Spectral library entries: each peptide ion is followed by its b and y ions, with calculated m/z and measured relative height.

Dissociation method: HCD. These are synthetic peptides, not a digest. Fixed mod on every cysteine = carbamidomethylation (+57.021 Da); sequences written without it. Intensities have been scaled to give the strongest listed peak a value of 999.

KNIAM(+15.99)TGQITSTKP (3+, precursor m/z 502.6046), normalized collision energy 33
116.0706 853 y_1
243.1452 73 b_2
244.1656 317 y_2
267.1501 122 y_5++
287.6545 317 b_5++
323.6921 49 y_6++
338.1783 146 b_6++
345.2133 98 y_3
356.2292 317 b_3
366.6891 146 b_7++
427.2664 731 b_4
430.7184 98 b_8++
432.2453 463 y_4
487.2604 49 b_9++
533.2930 999 y_5
537.7842 49 b_10++
574.3018 390 b_5
646.3770 390 y_6
675.3494 171 b_6
732.3709 317 b_7
774.4356 122 y_7
831.4570 73 y_8
860.4294 634 b_8
932.5048 24 y_9
973.5135 73 b_9

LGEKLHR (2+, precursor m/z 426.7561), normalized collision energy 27
171.1128 140 b_2
175.1190 310 y_1
277.1821 120 y_4++
300.1554 70 b_3
312.1779 240 y_2
341.7034 150 y_5++
370.2141 999 y_6++
425.2619 450 y_3
428.2504 70 b_4
541.3344 80 b_5
553.3569 310 y_4
678.3933 120 b_6
682.3995 150 y_5
739.4210 400 y_6

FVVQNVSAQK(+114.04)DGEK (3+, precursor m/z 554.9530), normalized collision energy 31
147.1128 190 y_1
247.1441 709 b_2
333.1768 230 y_3
346.2125 60 b_3
409.7038 20 y_6++
445.2223 30 y_7++
448.2038 380 y_4
474.2711 60 b_4
488.7383 70 y_8++
538.2725 70 y_9++
588.3140 190 b_5
595.2940 140 y_10++
659.3233 180 y_11++
687.3824 70 b_6
690.3417 380 y_5
708.8575 420 y_12++
758.3917 70 y_13++
818.4003 250 y_6
889.4374 450 y_7
976.4694 999 y_8
1075.5378 210 y_9
1189.5808 390 y_10

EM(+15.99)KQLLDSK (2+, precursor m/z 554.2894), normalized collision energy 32
147.1128 291 y_1
234.1448 999 y_2
277.0853 42 b_2
349.1718 291 y_3
416.2504 83 y_7++
462.2558 208 y_4
489.7681 125 y_8++
575.3399 250 y_5
703.3985 208 y_6
831.4935 208 y_7

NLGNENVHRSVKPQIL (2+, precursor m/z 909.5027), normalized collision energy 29
228.1343 100 b_2
470.2973 699 y_4
598.3923 120 y_5
674.8577 160 b_12++
723.3840 80 b_13++
741.3526 70 b_7
787.4133 280 b_14++
795.9391 120 y_14++
843.9553 500 b_15++
940.5938 70 y_8
1034.5126 70 b_9
1077.6527 160 y_9
1220.6130 120 b_11
1348.7080 999 b_12

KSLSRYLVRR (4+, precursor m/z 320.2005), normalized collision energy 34
175.1190 350 y_1
215.6479 10 y_3++
236.1501 10 y_5+++
272.1899 10 y_4++
317.1945 40 y_7+++
331.2201 20 y_2
353.7216 60 y_5++
354.8892 120 y_8+++
383.8999 999 y_9+++
430.2885 20 y_3
475.2881 70 y_7++
531.8302 20 y_8++

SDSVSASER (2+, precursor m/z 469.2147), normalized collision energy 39
175.1190 450 y_1
203.0663 470 b_2
290.0983 180 b_3
304.1616 60 y_2
391.1936 60 y_3
462.2307 190 y_4
549.2627 999 y_5
648.3311 150 y_6
735.3632 270 y_7

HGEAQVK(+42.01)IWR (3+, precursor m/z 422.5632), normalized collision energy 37
175.1190 609 y_1
195.0876 400 b_2
198.0873 20 b_4++
322.6976 10 y_4++
324.1302 519 b_3
361.1983 689 y_2
395.1674 559 b_4
474.2823 999 y_3
523.2260 549 b_5
622.2944 440 b_6
644.3879 789 y_4
743.4563 220 y_5
792.3999 20 b_7

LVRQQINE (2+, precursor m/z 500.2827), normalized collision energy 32
148.0604 230 y_1
213.1598 90 b_2
249.1634 10 b_4++
262.1034 320 y_2
313.1927 150 b_5++
369.2609 110 b_3
369.7347 30 b_6++
375.1874 20 y_3
426.7561 10 b_7++
497.3195 150 b_4
625.3780 999 b_5
738.4621 430 b_6
787.4057 220 y_6
852.5050 180 b_7
886.4741 60 y_7